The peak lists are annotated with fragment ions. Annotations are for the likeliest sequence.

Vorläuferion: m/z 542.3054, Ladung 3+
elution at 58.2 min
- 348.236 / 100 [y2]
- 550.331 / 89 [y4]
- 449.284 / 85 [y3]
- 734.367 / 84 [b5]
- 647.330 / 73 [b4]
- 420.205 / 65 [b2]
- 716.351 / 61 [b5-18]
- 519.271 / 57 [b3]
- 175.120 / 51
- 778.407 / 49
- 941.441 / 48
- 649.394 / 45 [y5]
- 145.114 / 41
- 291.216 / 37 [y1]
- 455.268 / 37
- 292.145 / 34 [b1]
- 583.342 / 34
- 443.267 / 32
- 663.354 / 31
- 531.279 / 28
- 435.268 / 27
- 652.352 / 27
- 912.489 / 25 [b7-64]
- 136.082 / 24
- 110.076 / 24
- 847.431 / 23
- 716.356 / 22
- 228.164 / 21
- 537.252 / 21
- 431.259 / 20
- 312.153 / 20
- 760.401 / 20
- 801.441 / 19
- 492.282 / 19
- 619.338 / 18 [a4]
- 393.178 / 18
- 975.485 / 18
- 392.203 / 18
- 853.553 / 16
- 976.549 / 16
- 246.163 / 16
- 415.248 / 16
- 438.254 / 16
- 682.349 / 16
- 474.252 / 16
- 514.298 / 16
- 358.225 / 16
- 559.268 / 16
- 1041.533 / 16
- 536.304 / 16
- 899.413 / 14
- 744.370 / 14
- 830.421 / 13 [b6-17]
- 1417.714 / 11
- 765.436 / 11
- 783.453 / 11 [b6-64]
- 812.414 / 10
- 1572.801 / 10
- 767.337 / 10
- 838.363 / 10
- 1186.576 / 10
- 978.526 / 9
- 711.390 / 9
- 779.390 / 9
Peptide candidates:
#1 [+144.1021]-M[+15.9949]QVQSLEVTTGK[+144.1021] | 0.90
PTMs: an iTRAQ 4-plex tag on the N-terminus, oxidation on M1 and an iTRAQ 4-plex tag on K12 | Chemical formula: C63[13C]6H121N17[15N]2O23S | Mass error: +12.2 ppm | Share of listed intensity explained: 44% | Bond coverage: 10 of 11 | Protein match: Large ribosomal subunit protein uL4 (rplD, B5ELY0) | Observed mass: 1623.894 Da | Order not shown by the fragments: L6-E7

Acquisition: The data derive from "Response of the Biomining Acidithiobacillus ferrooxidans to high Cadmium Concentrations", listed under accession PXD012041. The sample was prepared from Acidithiobacillus ferrooxidans ATCC 53993. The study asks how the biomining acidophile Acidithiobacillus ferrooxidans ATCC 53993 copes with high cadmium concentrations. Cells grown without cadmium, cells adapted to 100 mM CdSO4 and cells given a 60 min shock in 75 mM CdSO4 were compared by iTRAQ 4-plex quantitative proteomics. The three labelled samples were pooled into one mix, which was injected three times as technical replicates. Sample details: strain: ATCC 53993; material: cells; itraq mix: control (114), adapted to 100 mM CdSO4 (115), 60 min shock in 75 mM CdSO4 (116). For digestion, trypsin was used. Measured on TripleTOF 5600.